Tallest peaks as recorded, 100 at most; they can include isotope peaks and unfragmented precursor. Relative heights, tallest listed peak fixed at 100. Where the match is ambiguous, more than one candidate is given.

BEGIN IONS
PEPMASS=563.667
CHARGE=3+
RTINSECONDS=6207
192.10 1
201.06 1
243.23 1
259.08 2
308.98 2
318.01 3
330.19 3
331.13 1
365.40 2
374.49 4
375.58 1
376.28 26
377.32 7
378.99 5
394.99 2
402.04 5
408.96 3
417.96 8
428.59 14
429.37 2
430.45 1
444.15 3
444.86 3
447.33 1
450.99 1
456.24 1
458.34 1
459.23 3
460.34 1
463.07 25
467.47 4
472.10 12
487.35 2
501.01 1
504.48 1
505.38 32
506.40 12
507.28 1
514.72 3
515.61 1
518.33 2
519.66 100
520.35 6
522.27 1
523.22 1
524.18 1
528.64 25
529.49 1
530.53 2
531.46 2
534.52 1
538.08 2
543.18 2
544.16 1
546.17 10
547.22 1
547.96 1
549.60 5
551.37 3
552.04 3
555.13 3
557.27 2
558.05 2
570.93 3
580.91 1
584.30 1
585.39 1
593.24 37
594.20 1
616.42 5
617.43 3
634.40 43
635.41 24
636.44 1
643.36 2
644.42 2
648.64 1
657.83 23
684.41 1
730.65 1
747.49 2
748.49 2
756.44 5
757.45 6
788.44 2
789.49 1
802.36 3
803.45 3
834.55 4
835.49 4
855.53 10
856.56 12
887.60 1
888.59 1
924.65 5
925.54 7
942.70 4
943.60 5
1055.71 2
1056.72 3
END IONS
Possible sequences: {"(tmt)-QGEVIVSIEEK(tmt)": "99%"}
PTMs: a TMT 6/10/11-plex tag on the N-terminus and a TMT 6/10/11-plex tag on K11
Molecular formula: C69[13C]8H131N15[15N]2O24
Theoretical neutral mass: 1687.9762 Da
Matched intensity: 67%
Backbone bonds with an ion: 6 of 10
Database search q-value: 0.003
Protein: Nuclear autoantigenic sperm protein (NASP, P49321)
Protein's organism: Homo sapiens
Observed mass: 1687.979 Da
Ion assignments: 376.28 -> y1; 505.38 -> y2; 634.40 -> y3; 747.49 -> y4; 834.55 -> y5; 417.96 -> y5++; 467.47 -> y6++; 756.44 -> b5; 855.53 -> b6; 428.59 -> b6++; 942.70 -> b7; 472.10 -> b7++; 528.64 -> b8++; 593.24 -> b9++; 616.42 -> y3-H2O; 925.54 -> b7-NH3; 463.07 -> b7-H2O++; 519.66 -> b8-H2O++; 330.19 -> a1; 377.32 -> y1 isotope; 506.40 -> y2 isotope; 635.41 -> y3 isotope

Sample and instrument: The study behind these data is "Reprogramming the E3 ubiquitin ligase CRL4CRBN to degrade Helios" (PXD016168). organism=Homo sapiens. The sample: run type: fraction series; strain: Jurkat; material: cells; health: T-cell acute lymphoblastic leukemia cell line; time: 4 hours; tmt channels: vehicle (DMSO) x3, ALV1 1 µM, ALV2 1 µM; fraction: 15. enzyme=trypsin. Run on Orbitrap Fusion Lumos, fragmented with CID. Expect fragment mass errors of up to 0.5 m/z.